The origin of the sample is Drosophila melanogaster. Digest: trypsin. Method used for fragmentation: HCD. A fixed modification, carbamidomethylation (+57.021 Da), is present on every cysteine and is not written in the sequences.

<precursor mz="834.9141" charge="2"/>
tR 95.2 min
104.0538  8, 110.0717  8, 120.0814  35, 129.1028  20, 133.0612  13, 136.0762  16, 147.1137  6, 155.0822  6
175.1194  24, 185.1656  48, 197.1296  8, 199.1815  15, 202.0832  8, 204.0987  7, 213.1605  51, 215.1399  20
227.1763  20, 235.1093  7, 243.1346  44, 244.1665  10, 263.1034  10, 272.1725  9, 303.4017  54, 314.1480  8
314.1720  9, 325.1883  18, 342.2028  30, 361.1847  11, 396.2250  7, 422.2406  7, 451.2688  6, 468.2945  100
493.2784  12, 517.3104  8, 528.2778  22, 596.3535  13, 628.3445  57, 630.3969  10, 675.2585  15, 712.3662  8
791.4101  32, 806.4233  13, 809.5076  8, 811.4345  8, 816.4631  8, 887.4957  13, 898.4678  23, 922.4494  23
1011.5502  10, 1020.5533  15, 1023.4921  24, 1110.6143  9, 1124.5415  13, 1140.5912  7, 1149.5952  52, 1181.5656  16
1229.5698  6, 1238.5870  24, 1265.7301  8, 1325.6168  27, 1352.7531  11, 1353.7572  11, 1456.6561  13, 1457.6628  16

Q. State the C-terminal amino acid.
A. R (arginine).

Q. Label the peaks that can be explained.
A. 175.1194 y1 +R, 361.1847 y3 +AD, 628.3445 y6 +PGI, 791.4101 y7 +Y, 922.4494 y8 +M, 1023.4921 y9 +T, 1124.5415 y10 +T, 1181.5656 y11 +G, 1238.5870 y12 +G, 1325.6168 y13 +S, 1456.6561 y14 +M, 213.1605 b2 +IV, 185.1656 a2, 202.0832 SGG internal, 104.0538 imm(M), 136.0762 imm(Y), 1457.6628 y14 13C

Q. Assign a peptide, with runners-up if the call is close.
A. IVMSGGTTMYPGIADR
P(correct): 0.99

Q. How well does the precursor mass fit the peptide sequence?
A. The m/z calculates to 834.9078, so the error is +7.5 ppm.

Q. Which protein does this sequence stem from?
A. Actin-87E (Act87E, P10981), residues 298 to 313; the same sequence is also encoded elsewhere (other genes: 3).

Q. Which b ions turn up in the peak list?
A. b2.